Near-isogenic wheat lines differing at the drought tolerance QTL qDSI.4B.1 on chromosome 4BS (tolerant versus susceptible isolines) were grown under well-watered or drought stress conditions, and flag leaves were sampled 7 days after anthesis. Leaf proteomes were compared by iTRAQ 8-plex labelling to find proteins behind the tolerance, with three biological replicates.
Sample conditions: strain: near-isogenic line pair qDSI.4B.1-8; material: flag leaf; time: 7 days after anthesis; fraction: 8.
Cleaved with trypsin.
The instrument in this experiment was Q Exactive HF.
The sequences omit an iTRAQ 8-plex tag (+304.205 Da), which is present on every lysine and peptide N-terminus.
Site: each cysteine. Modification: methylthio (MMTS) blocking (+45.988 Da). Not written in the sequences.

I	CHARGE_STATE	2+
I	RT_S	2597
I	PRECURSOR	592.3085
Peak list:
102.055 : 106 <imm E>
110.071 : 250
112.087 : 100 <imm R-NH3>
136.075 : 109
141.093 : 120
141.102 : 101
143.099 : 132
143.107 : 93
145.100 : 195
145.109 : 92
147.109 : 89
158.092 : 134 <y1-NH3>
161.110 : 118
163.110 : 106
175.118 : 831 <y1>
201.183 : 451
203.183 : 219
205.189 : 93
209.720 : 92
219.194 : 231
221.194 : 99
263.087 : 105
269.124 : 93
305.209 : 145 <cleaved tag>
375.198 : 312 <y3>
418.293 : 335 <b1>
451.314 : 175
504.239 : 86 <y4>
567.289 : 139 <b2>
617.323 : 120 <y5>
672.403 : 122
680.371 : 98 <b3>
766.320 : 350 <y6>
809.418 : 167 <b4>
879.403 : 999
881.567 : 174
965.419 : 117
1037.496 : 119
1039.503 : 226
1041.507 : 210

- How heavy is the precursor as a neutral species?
  Using (m/z − 1.00728) × 2, the mass is 1182.602 Da.

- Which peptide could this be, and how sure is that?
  {"LCLEAER": "confident, 99%"}

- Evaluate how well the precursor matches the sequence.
  The calculated m/z is 592.3095, so the error is -1.6 ppm.

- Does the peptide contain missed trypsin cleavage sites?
  There are none.

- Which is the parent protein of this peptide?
  UspA domain-containing protein (TRAES_3BF086500010CFD_c1, A0A077RV05), residues 176 to 182; it is shared, with other genes numbering 6.